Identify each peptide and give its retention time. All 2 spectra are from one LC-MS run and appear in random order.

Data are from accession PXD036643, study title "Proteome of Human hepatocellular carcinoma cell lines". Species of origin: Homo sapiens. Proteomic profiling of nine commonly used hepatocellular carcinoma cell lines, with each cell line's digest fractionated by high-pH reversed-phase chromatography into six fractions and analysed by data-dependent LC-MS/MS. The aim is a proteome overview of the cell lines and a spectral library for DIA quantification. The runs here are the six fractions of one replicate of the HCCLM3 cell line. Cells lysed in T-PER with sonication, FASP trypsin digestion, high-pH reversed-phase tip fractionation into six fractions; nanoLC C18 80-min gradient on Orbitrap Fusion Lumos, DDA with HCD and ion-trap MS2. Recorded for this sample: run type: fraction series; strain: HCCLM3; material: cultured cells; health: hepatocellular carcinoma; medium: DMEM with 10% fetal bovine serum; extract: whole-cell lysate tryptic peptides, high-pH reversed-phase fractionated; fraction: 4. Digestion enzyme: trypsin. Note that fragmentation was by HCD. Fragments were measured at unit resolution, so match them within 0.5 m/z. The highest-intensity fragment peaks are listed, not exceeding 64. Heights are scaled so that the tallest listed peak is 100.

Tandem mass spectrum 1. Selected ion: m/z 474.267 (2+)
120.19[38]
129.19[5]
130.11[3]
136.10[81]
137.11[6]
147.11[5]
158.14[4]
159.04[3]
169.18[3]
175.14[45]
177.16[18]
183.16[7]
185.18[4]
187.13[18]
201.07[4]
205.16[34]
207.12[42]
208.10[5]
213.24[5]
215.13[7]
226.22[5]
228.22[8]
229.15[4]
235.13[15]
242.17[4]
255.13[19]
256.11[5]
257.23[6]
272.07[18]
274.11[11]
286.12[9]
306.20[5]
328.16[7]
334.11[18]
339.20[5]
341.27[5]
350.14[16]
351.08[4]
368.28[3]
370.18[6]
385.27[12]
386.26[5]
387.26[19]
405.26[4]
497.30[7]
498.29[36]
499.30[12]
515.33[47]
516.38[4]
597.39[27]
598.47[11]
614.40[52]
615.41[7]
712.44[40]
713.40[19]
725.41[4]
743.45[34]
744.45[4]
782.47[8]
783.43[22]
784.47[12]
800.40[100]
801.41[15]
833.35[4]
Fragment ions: 175.14 is y1; 274.11 is y2; 387.26 is y3; 515.33 is y4; 614.40 is y5; 743.45 is y6; 800.40 is y7; 205.16 is b2; 334.11 is b3; 158.14 is y1-NH3; 257.23 is y2-NH3; 370.18 is y3-NH3; 497.30 is y4-H2O; 498.29 is y4-NH3; 597.39 is y5-NH3; 725.41 is y6-H2O; 782.47 is y7-H2O; 783.43 is y7-NH3; 187.13 is b2-H2O; 177.16 is a2; 306.20 is a3; 405.26 is a4; 499.30 is y4-NH3 iso1; 516.38 is y4 iso1; 598.47 is y5-NH3 iso1; 615.41 is y5 iso1; 744.45 is y6 iso1; 784.47 is y7-NH3 iso1; 801.41 is y7 iso1
Top candidate: FGEVQLVR - 99%
RT: 43.0 min

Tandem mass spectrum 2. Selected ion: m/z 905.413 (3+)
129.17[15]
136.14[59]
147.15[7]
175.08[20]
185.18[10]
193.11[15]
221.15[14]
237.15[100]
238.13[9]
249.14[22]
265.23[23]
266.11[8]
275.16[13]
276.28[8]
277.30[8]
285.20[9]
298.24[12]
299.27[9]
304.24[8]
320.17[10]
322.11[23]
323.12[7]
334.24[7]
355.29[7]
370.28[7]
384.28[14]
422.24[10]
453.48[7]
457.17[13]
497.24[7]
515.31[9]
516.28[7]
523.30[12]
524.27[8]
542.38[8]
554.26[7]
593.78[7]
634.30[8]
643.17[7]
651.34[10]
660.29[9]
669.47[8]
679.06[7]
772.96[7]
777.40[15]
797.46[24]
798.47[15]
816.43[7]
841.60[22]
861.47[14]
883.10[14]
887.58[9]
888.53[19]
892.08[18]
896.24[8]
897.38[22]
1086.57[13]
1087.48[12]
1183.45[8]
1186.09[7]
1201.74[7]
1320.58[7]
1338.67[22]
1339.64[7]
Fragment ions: 147.15 is y1; 275.16 is y2; 422.24 is y3; 523.30 is y4; 660.29 is y5; 797.46 is y6; 1086.57 is y9; 1338.67 is y11; 892.08 is y15²⁺; 265.23 is b2; 322.11 is b3; 515.31 is b9²⁺; 1320.58 is y11-H2O; 883.10 is y15-H2O²⁺; 304.24 is b3-H2O; 237.15 is a2; 136.14 is imm. Y; 798.47 is y6 iso1; 1339.64 is y11 iso1
Top candidate: TYGYYLGNPAEFHDSSDHHTFKK - 99%
RT: 39.3 min